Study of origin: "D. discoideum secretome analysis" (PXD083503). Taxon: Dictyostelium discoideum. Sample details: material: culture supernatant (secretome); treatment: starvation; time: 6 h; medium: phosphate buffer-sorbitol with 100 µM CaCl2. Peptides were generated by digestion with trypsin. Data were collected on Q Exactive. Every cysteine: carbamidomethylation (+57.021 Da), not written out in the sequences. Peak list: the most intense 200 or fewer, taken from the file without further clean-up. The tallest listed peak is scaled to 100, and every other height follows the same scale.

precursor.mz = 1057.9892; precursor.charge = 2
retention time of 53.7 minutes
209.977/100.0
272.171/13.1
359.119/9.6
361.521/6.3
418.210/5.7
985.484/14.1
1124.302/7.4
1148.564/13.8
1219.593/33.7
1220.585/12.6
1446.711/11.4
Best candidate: DQDFYNIAYLENDEIPR (prob. 90%)
Molecular formula: C94H135N23O33 | Precursor mass error: +2.2 ppm | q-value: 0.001
Labelled peaks: y2+ at 272.171, b3+ at 359.119, y8+ at 985.484, y9+ at 1148.564, y10+ at 1219.593, y12+ at 1446.711